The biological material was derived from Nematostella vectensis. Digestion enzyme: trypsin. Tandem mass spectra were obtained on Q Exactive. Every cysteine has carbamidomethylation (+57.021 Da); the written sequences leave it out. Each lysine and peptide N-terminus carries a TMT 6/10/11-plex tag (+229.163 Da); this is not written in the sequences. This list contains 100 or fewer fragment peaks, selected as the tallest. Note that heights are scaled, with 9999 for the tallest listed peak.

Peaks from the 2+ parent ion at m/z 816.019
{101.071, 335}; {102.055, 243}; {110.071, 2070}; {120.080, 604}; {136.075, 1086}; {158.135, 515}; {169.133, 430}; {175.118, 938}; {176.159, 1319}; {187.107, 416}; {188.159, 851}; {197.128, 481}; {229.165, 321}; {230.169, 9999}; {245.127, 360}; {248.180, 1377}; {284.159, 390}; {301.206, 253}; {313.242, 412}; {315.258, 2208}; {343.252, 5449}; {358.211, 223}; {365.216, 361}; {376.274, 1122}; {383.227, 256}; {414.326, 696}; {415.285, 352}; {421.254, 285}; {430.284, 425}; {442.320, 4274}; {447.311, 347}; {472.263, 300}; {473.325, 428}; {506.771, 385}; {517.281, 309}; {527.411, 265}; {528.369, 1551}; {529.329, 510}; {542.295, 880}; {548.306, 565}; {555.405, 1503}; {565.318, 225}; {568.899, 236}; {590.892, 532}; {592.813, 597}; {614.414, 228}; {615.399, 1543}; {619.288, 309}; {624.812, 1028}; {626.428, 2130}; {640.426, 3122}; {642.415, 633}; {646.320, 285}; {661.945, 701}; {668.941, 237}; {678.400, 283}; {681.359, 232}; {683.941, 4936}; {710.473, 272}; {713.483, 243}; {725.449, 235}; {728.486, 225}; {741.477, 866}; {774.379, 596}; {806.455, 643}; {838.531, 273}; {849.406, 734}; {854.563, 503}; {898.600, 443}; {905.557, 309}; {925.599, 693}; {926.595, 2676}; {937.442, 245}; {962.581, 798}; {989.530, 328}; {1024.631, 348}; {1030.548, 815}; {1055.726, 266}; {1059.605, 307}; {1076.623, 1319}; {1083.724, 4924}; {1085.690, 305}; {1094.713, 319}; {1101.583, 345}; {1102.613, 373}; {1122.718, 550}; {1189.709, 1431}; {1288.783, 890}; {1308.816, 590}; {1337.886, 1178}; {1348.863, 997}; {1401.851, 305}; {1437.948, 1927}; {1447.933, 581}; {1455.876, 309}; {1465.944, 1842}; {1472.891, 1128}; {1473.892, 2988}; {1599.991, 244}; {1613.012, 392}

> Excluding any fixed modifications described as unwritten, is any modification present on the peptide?
No reportable modification.

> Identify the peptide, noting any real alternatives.
LVINGKPVSVF 0.99

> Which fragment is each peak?
y5: 548.306
y6: 905.557
y7: 962.581
y8: 1076.623
y9: 1189.709
y10: 1288.783
b1: 343.252
b2: 442.320
b3: 555.405
b6: 1083.724
b7++: 590.892
b8++: 640.426
b9++: 683.941
b10: 1465.944
y8-NH3: 1059.605
b9-H2O: 1348.863
b10-H2O: 1447.933
a1: 315.258
a2: 414.326
a3: 527.411
a6: 1055.726
a10: 1437.948
int. PVS: 284.159
int. PVSV: 383.227
int. NGK: 529.329
int. INGK: 642.415
imm F: 120.080
tag ion: 230.169

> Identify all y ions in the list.
y5, y6, y7, y8, y9 and y10.

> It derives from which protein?
Glyceraldehyde-3-phosphate dehydrogenase (NEMVEDRAFT_v1g243086, A7S5Y2), residues 65 to 75.

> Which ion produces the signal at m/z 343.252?
That's b1 at m/z 343.252, in other words the first residue (L), charge 1+.